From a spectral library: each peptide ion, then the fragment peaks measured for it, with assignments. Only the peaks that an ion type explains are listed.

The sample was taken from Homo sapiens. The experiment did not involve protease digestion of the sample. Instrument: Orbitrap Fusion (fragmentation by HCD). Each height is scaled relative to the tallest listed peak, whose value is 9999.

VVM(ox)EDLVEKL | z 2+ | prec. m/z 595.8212
```text
86.096, 2384 "imm(L/I)"
102.055, 494 "imm(E)"
132.102, 685 "y1"
171.149, 8814 "a2"
199.144, 4493 "b2"
201.123, 583 "DL-CO internal"
229.118, 1030 "DL internal"
240.134, 3256 "EK-H2O internal"
245.077, 698 "ED internal"
247.111, 861 "VM(ox) internal"
249.090, 452 "M(ox)E-CO internal"
258.145, 999 "EK internal"
259.074, 522 "M(ox)E-H2O internal"
260.197, 3997 "y2"
277.085, 1852 "M(ox)E internal"
328.188, 441 "DLV internal"
346.180, 1375 "b3"
358.161, 1120 "EDL internal"
371.230, 822 "y3-H2O"
374.102, 425 "M(ox)ED-H2O internal"
389.240, 2143 "y3"
392.113, 3447 "M(ox)ED internal"
464.753, 870 "y8-CH4SO++"
488.309, 1546 "y4"
491.181, 662 "VM(ox)ED internal"
496.753, 2821 "y8++"
505.196, 1758 "M(ox)EDL internal"
530.274, 2537 "b9++"
546.287, 1651 "y9++"
563.822, 751 "parent-CH4SO++"
586.817, 976 "parent-H2O++"
590.250, 659 "b5"
601.392, 1138 "y5"
703.333, 1910 "b6"
716.419, 1363 "y6"
802.402, 1160 "b7"
845.461, 3500 "y7"
928.499, 2756 "y8-CH4SO"
931.444, 2523 "b8"
992.497, 9999 "y8"
1091.567, 1059 "y9"
```
Confidence in the match: firm

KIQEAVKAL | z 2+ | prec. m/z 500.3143
```text
84.044, 451 "imm(E-H2O)"
84.081, 9999 "imm(K-NH3)"
86.096, 2767 "imm(L/I)"
101.071, 409 "imm(Q)"
101.107, 581 "a1"
132.102, 1186 "y1"
203.139, 1217 "y2"
224.176, 287 "b2-H2O"
242.186, 463 "b2"
311.136, 631 "QEA-H2O internal"
329.146, 1709 "QEA internal"
331.234, 1277 "y3"
352.235, 396 "b3-H2O"
370.245, 479 "b3"
371.193, 315 "IQE internal"
425.761, 653 "b8-H2O++"
426.256, 397 "b8-NH3++"
428.214, 687 "QEAV internal"
430.303, 265 "y4"
434.766, 1688 "b8++"
442.229, 375 "IQEA internal"
481.277, 307 "b4-H2O"
491.803, 311 "parent-NH3++"
492.304, 329 "parent-NH3++ M+1"
570.326, 600 "b5"
630.383, 385 "y6"
641.400, 578 "a6"
652.370, 395 "b6-NH3"
669.394, 2700 "b6"
740.432, 1076 "y7-H2O"
758.441, 858 "y7"
797.487, 948 "b7"
871.526, 644 "y8"
```
Confidence in the match: firm

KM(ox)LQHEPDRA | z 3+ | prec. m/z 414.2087
```text
86.096, 417 "imm(L/I)"
101.070, 591 "imm(Q)"
102.054, 1056 "imm(E)"
110.071, 6302 "imm(H)"
112.087, 260 "imm(R-NH3)"
195.112, 777 "b3++"
229.129, 704 "y2-NH3"
229.621, 608 "y4++"
246.156, 2666 "y2"
249.098, 620 "HE-H2O internal"
259.111, 567 "b2-NH3"
267.108, 785 "HE internal"
327.673, 1192 "b5++"
361.182, 646 "y3"
362.672, 614 "y6++"
369.187, 554 "PDR internal"
383.680, 597 "b6-NH3++"
392.194, 2370 "b6++"
392.875, 1290 "parent-CH4SO+++"
408.533, 2936 "parent-NH3+++"
441.208, 600 "y4-NH3"
458.235, 9999 "y4"
500.252, 588 "b4-NH3"
517.278, 696 "b4"
524.765, 521 "y9-CH4SO++"
556.761, 465 "y9++"
569.269, 731 "y5-H2O"
587.278, 2219 "y5"
590.341, 560 "b5-CH4SO"
724.335, 817 "y6"
```
Confidence in the match: firm

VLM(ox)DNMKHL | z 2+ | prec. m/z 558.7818
```text
84.081, 3300 "imm(K-NH3)"
86.097, 9999 "imm(L/I)"
87.056, 915 "imm(N)"
110.072, 4595 "imm(H)"
132.102, 742 "y1"
185.166, 7578 "a2"
213.161, 1970 "b2"
230.078, 970 "DN internal"
251.151, 1059 "y2-H2O"
261.128, 529 "LM(ox) internal"
263.070, 874 "M(ox)D internal"
269.163, 4497 "y2"
360.196, 626 "b3"
377.115, 920 "M(ox)DN internal"
397.258, 641 "y3"
420.707, 942 "y7-CH4SO++"
444.195, 495 "y7-NH3++"
452.708, 2401 "y7++"
477.252, 1444 "y8-CH4SO++"
493.237, 1115 "b8++"
500.740, 483 "y8-NH3++"
509.250, 2764 "y8++"
526.786, 2854 "parent-CH4SO++"
549.775, 507 "parent-H2O++"
550.273, 671 "parent-NH3++"
642.342, 835 "y5"
757.368, 1636 "y6"
840.409, 3199 "y7-CH4SO"
887.385, 499 "y7-NH3"
904.409, 4183 "y7"
1017.498, 727 "y8"
```
Confidence in the match: firm

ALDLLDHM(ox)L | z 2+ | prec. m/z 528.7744
```text
86.097, 9999 "imm(L/I)"
110.072, 1182 "imm(H)"
132.103, 2396 "y1"
157.135, 1814 "a2"
185.130, 849 "b2"
215.141, 393 "y2-CH4SO"
300.158, 531 "b3"
531.228, 585 "y4"
644.315, 521 "y5"
757.400, 349 "y6"
808.428, 298 "y7-CH4SO"
872.428, 1080 "y7"
```
Confidence in the match: firm